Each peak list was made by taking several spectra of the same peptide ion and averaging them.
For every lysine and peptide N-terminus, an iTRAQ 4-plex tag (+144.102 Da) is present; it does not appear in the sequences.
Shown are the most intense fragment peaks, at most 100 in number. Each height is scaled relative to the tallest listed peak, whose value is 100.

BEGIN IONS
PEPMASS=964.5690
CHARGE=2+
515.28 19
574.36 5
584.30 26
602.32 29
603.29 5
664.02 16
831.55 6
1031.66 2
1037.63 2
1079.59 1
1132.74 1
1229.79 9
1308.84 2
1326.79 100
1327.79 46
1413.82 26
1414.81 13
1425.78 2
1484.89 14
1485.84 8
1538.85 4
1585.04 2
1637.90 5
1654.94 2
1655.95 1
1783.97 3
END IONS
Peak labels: 515.28: b4; 584.30: b5-H2O; 602.32: b5; 603.29: b5 iso1; 664.02: y12++; 831.55: y7; 1031.66: y9; 1079.59: b10-H2O; 1132.74: y10; 1229.79: y11; 1308.84: y12-H2O; 1326.79: y12; 1327.79: y12 iso1; 1413.82: y13; 1414.81: y13 iso1; 1425.78: b14; 1484.89: y14; 1485.84: y14 iso1; 1538.85: b15; 1637.90: b16; 1654.94: y16; 1655.95: y16 iso1
Interpretation: EAVASPPTTVVSAALVK (high)
Molecular formula: C81[13C]6H150N20[15N]2O26
Monoisotopic mass: 1927.1234 Da
Share of listed intensity explained: 97%
Backbone bonds with an ion: 11 of 16
Protein: Polyprotein of EF-Ts, chloroplastic (PETs, Q9SZD6)
Stretches of unproven order: A2-V3, T9-V10, V11-A14

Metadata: Sample: Arabidopsis thaliana. Frag. method: CID. Fragment m/z values are accurate only to about 0.5.